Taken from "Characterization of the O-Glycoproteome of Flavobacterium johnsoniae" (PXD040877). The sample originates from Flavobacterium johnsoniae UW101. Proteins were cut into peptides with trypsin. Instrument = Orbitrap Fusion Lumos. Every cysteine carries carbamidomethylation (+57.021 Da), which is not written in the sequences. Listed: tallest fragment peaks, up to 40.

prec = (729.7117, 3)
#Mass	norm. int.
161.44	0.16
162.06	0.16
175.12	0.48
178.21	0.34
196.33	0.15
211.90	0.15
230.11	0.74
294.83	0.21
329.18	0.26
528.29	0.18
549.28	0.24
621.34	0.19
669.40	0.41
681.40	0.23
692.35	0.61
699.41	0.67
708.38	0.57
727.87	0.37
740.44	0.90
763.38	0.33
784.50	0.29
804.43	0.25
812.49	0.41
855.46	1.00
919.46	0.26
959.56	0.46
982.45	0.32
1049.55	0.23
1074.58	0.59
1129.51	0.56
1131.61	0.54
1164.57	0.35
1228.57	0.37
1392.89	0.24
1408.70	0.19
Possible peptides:
1) RIVTAASLFDGHDAAINIM(+15.99)R [secure, 99%]
Modified residues: oxidation on M19; Elemental formula: C94H155N29O29S; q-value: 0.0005; Protein match: Fused isobutyryl-CoA mutase (icmF, A5FHG1); Precursor neutral mass: 2186.113 Da; Residues the ladder does not order: R1-S7, N17-M19
Ions assigned: 175.12 is y1 | 230.11 is internal-AAS | 549.28 is y4 | 669.40 is y6-CH4SO | 681.40 is b7-H2O | 692.35 is b13++ | 699.41 is b7 | 708.38 is precursor-CH4SO+++ | 727.87 is b14++ | 740.44 is y7-CH4SO | 763.38 is b15++ | 784.50 is a8 | 804.43 is y7 | 812.49 is b8 | 855.46 is y8-CH4SO | 919.46 is y8 | 959.56 is b9 | 1074.58 is b10 | 1131.61 is b11 | 1164.57 is y11-CH4SO | 1228.57 is y11